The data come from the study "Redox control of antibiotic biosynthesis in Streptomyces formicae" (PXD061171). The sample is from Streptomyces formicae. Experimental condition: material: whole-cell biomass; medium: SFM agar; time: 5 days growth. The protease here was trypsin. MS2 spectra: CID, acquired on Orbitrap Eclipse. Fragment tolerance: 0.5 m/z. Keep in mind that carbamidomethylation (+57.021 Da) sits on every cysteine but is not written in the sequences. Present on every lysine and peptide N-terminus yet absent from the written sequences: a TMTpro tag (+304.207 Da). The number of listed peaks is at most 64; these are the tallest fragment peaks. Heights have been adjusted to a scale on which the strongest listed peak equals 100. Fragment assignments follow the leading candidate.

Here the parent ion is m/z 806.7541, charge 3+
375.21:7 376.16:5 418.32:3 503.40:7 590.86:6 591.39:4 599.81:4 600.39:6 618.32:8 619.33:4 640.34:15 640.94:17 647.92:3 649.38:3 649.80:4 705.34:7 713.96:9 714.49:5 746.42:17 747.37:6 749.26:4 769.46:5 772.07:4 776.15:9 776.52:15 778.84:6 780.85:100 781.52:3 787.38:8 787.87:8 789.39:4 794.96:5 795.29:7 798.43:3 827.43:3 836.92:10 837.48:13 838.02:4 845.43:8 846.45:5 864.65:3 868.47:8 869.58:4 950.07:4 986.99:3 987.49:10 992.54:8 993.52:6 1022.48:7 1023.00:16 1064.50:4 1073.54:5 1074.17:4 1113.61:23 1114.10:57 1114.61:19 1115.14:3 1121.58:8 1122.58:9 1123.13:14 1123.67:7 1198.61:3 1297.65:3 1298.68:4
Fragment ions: 375.21 [y_3 +TVR], 503.40 [y_5 +GA], 618.32 [y_6 +D], 746.42 [y_7 +Q], 845.43 [y_8 +V], 992.54 [y_9 +F], 1121.58 [y_10 +E], 776.15 [y_15 2+], 418.32 [b_1 +L], 769.46 [b_4 +SYT], 868.47 [b_5 +V], 1198.61 [b_9], 1297.65 [b_10 +V], 649.38 [b_10 2+], 713.96 [b_11 2+ +E], 787.38 [b_12 2+ +F], 836.92 [b_13 2+ +V], 987.49 [b_16 2+ +QDG], 1023.00 [b_17 2+ +A], 1122.58 [b_19 2+ +TV], 827.43 [y_8-H2O], 1113.61 [b_19-H2O 2+], 640.34 [a_3 or b_10-H2O 2+], 619.33 [y_6 M+1], 846.45 [y_8 M+1], 869.58 [b_5 M+1], 993.52 [y_9 M+1]
Assignment: LSYTVGDGTVEFVQDGATVR [99%]
Molecular formula: C100[13C]7H169N25[15N]2O36
Calculated mass: 2417.2399 Da
Mass error: +0.2 ppm
Share of listed intensity explained: 37%
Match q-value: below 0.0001
Source protein: cAMP-binding proteins-catabolite gene activator and regulatory subunit of cAMP-dependent protein kinase (KY5_0683, A0A291Q1T7)
Location: 65-84
Organism: Streptomyces formicae
Observed mass: 2417.240 Da
Stretches of unproven order: S2-T4, G6-T9, T18-V19